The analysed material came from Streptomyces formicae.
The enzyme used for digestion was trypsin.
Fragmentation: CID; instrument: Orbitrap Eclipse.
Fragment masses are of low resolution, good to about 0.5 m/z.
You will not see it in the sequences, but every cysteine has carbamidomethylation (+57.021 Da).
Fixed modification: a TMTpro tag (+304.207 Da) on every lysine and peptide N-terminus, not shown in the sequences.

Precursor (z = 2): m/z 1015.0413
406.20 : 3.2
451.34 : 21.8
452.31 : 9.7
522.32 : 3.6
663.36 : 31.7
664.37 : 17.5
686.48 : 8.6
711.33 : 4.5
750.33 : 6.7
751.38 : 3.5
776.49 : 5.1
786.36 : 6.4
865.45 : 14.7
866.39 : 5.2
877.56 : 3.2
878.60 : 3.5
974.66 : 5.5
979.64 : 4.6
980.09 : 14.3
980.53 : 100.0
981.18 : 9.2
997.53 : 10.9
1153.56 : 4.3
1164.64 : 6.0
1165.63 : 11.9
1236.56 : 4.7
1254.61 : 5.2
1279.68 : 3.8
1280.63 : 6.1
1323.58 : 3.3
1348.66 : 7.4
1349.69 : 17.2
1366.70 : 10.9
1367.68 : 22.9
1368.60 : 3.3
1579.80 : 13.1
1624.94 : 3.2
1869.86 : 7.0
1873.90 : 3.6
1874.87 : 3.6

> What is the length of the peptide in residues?
Number of residues: 13.

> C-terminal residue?
Lysine (K)

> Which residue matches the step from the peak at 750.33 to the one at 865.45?
They sit 115.12 apart, and that matches aspartate (D) (residue mass 115.03).

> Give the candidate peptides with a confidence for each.
1) TTGADDWTTLPDK	confident

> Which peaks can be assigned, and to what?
{"406.20": "b1", "451.34": "y1", "663.36": "y3", "664.37": "y3 iso1", "750.33": "b5", "751.38": "b5 iso1", "776.49": "y4", "865.45": "b6", "866.39": "b6 iso1", "877.56": "y5", "1164.64": "y7", "1236.56": "b9-NH3", "1279.68": "y8", "1348.66": "b10-H2O", "1349.69": "b10-NH3", "1366.70": "b10"}